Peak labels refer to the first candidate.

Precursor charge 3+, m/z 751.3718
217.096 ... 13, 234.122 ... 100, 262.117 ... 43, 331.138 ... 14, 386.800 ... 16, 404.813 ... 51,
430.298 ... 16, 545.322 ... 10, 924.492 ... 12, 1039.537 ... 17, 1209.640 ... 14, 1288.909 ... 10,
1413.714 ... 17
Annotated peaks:
ion	m/z
y4	430.30
y5	545.32
y8	924.49
y9	1039.54
y11	1209.64
y13	1413.71
b2	262.12
b3-H2O	331.14
a2	234.12
Plausible peptides:
#1 NFSATGNFGFGIDEHIDLGIK [0.90]
Modifications: none | Theoretical neutral mass: 2251.0909 Da | Error: +1.2 ppm | Matched intensity: 73% | Cleavages seen: 7 of 20 | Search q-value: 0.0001 | Residues the ladder does not order: N1-F2, S3-F8, G9-F10, G11-I12, E14-I16, L18-K21

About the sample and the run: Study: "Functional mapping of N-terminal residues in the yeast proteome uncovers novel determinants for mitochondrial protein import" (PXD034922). Sample species: Saccharomyces cerevisiae. Sample details: strain: BY4741; material: cells; genotype: ARD1-protein A tagged; treatment: bait Ard1p (NatA); extract: IgG affinity purification of translating ribosomes (sel-TRAP). Proteins were proteolysed with trypsin. Acquisition: HCD on Q Exactive.